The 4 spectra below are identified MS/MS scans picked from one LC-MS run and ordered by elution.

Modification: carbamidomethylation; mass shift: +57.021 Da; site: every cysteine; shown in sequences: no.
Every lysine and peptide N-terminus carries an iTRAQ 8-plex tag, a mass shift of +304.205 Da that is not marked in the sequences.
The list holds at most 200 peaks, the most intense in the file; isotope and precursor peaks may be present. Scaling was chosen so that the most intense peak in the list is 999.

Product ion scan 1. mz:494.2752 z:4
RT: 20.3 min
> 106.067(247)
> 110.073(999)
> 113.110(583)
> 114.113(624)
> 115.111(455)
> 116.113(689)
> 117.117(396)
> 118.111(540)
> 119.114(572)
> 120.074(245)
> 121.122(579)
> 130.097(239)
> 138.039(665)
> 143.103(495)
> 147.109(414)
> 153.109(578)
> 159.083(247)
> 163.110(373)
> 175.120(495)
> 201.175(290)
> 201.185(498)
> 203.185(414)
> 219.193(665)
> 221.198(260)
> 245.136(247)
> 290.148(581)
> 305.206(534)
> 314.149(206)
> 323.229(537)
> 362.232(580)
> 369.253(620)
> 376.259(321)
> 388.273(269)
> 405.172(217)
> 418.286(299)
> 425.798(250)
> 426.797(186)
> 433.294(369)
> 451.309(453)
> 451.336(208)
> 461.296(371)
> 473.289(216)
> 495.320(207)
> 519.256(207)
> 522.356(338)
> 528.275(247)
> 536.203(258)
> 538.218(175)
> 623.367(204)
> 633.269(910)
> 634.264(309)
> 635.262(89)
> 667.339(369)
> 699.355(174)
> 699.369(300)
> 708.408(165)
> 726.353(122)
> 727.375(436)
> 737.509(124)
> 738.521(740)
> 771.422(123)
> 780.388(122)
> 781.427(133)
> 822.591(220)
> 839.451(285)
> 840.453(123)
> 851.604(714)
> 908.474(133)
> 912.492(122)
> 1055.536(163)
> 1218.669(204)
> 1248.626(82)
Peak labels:
175.120  y1 +R
290.148  y2 +D
405.172  y3 +D
536.203  y4 +M
633.269  y5 +P
737.509  b1 +K
369.253  b1^2+
425.798  b2^2+ +L
822.591  a2
113.110  reporter ion
114.113  reporter ion
115.111  reporter ion
116.113  reporter ion
117.117  reporter ion
118.111  reporter ion
119.114  reporter ion
121.122  reporter ion
Possible peptides: {"KLPFSSAPMDDR via the M+2 peak": "very strong"}
Modified residues: only the fixed ones
Monoisotopic mass: 1971.0709 Da
Cleavages seen: 7 of 11
Precursor neutral mass: 1973.072 Da (M+2 peak)

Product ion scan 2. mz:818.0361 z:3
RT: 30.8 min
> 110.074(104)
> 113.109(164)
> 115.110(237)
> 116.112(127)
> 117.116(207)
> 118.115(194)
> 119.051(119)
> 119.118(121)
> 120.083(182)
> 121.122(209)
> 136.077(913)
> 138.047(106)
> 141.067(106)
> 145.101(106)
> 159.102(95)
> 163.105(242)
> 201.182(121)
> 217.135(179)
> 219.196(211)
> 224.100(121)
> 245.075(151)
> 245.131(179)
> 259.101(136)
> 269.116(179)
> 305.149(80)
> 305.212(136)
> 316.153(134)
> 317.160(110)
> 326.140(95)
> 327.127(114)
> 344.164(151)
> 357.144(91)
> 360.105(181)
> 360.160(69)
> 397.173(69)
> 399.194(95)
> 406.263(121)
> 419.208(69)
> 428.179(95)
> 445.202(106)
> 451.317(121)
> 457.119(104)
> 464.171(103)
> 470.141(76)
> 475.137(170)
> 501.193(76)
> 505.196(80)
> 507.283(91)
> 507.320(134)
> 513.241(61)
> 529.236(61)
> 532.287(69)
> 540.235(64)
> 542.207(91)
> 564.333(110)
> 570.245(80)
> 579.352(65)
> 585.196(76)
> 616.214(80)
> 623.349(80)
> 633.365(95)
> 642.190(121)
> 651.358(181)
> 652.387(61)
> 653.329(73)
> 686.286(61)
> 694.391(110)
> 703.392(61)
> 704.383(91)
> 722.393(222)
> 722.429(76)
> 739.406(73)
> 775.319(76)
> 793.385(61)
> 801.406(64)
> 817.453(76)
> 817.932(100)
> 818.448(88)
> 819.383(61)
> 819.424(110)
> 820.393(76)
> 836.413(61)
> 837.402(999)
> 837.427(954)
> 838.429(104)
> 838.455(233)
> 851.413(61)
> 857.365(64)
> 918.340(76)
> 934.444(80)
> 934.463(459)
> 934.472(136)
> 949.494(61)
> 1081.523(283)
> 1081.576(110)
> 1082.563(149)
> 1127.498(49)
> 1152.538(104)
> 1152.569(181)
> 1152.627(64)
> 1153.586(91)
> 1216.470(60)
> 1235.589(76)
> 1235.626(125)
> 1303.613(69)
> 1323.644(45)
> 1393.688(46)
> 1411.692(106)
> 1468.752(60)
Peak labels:
269.116  y2 +YS
406.263  b1 +T
564.333  b3 +TG
651.358  b4 +S
722.393  b5 +A
837.427  b6 +D
934.472  b7 +P
1081.523  b8 +F
1152.569  b9 +A
1411.692  b12 +TSA
704.383  b5-18
1235.626  b10-18
1393.688  b12-18
360.105  int(DED)
136.077  Imm-Y
305.212  cleaved tag
113.109  reporter ion
115.110  reporter ion
116.112  reporter ion
117.116  reporter ion
118.115  reporter ion
119.118  reporter ion
121.122  reporter ion
838.429  b6 isotope
Possible peptides: {"TTGSADPFATSAGGADEDDLYS": "strong"}
Modified residues: only the fixed ones
Monoisotopic mass: 2451.0868 Da
Cleavages seen: 10 of 21
Protein match: Cell division cycle protein 48 (Ahy_B03g068556, A0A445AAD7)
Location: 785-806
Organism: Arachis hypogaea
Precursor neutral mass: 2451.086 Da
Termini: one end was not made by the enzyme

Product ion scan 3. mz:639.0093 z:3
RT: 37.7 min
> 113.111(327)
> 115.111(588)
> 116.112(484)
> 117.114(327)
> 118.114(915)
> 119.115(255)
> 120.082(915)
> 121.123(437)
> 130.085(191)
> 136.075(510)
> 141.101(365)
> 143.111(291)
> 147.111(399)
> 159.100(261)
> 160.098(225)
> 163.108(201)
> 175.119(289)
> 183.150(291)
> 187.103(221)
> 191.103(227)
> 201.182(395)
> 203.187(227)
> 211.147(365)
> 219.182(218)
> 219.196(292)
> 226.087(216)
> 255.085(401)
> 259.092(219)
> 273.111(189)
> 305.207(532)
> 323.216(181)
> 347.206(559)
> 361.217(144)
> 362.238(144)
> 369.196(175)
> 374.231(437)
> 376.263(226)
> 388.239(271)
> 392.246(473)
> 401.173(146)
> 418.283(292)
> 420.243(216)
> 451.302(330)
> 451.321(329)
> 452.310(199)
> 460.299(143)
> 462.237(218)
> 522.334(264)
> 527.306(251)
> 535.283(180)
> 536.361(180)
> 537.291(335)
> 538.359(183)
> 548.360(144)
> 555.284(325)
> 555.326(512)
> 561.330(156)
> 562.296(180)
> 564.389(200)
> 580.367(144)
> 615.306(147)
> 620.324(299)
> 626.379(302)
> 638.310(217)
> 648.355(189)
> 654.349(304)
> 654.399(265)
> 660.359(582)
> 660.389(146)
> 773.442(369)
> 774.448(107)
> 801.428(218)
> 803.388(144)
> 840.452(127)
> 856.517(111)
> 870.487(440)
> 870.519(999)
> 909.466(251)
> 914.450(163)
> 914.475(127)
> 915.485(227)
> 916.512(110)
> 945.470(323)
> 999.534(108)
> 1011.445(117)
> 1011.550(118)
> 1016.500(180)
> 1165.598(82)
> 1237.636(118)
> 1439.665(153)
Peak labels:
175.119  y1 +R
347.206  y3 +AT
462.237  y4 +D
660.359  y6 +VV
773.442  y7 +L
870.519  y8 +P
999.534  y9 +E
392.246  b1 +S
915.485  b5
537.291  b2-18
1237.636  b8-17
527.306  a2
626.379  a3
136.075  Imm-Y
113.111  reporter ion
115.111  reporter ion
116.112  reporter ion
117.114  reporter ion
118.114  reporter ion
119.115  reporter ion
774.448  y7 isotope
Possible peptides: {"SYVFNEPLVVDATR via the M+1 peak": "very strong"}
Modified residues: only the fixed ones
Monoisotopic mass: 1913.0201 Da
Cleavages seen: 8 of 13
Precursor neutral mass: 1914.006 Da (M+1 peak)

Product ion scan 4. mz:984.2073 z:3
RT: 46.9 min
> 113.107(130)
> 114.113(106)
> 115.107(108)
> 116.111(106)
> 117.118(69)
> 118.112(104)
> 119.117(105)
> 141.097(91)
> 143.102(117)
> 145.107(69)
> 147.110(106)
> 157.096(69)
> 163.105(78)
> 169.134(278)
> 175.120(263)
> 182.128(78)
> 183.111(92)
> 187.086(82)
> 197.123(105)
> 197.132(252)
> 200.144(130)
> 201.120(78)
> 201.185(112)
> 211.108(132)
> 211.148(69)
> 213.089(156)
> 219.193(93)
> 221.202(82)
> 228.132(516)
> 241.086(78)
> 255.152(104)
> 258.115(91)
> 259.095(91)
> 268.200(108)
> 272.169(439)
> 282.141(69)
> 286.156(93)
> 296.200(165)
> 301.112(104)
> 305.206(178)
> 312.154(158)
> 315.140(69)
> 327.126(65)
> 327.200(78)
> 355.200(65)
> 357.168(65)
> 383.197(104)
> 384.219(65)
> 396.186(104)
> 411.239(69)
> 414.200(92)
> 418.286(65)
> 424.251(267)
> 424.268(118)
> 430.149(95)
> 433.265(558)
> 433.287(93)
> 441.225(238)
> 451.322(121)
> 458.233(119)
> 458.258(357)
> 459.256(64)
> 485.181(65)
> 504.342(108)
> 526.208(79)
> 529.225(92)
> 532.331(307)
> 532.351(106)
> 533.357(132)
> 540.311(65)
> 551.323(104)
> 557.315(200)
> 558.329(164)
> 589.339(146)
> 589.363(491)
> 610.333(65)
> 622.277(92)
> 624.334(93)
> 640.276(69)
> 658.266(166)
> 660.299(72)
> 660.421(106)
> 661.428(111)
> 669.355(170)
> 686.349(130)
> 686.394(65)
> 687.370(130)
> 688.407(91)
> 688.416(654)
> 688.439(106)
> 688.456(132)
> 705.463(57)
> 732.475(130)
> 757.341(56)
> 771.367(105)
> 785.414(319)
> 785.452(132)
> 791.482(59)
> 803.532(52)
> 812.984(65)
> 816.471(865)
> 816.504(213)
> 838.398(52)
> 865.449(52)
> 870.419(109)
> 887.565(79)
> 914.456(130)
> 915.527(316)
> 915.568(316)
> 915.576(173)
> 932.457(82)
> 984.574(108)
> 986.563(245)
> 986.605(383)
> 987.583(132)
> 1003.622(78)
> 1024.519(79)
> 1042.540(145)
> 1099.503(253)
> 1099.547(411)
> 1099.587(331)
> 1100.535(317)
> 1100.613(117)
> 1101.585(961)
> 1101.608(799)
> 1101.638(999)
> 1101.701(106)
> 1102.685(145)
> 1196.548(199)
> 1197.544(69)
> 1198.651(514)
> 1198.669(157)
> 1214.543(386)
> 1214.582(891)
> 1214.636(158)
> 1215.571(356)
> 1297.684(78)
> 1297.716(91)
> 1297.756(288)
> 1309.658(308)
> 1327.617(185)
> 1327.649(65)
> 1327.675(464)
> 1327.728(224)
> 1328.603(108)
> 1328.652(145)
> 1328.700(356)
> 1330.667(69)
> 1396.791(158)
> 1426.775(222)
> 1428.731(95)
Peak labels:
175.120  y1 +R
272.169  y2 +P
458.258  y3 +W
557.315  y4 +V
686.349  y5 +E
914.456  y7 +EV
1042.540  y8 +Q
1099.547  y9 +G
1214.582  y10 +N[Deamidated]
1327.675  y11 +L
433.265  b1 +Q
532.331  b2 +V
589.363  b3 +G
688.439  b4 +V
816.504  b5 +Q
915.568  b6 +V
986.605  b7 +A
1101.608  b8 +D
1198.669  b9 +P
1297.756  b10 +V
1396.791  b11 +V
441.225  y3-17
384.219  y6-18^2+
1024.519  y8-18
1196.548  y10-18
1309.658  y11-18
504.342  a2
887.565  a6
296.200  int(PVV)
301.112  int(N[Deamidated]GQ)
312.154  int(DPV)
414.200  int(QVAD)
113.107  reporter ion
114.113  reporter ion
115.107  reporter ion
116.111  reporter ion
117.118  reporter ion
118.112  reporter ion
119.117  reporter ion
1197.544  y10-18 isotope
Possible peptides: {"QVGVQVADPVVQVLN[Deamidated]GQEVEVWPR": "strong"}
Modified residues: deamidation on N15
Monoisotopic mass: 2949.5867 Da
Cleavages seen: 21 of 23
Precursor neutral mass: 2949.600 Da

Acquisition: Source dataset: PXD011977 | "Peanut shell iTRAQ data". Organism(s): Arachis hypogaea. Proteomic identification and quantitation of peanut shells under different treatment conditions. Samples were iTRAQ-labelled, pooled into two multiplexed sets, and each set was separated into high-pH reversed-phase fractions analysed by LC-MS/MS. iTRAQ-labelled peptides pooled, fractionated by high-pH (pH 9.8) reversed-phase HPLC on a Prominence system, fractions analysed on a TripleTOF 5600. Conditions of this sample: run type: fraction series; material: shell; extract: high-pH reversed-phase peptide fraction; itraq channels: mixed treatment conditions. Digestion protease: trypsin. Instrument = TripleTOF 5600.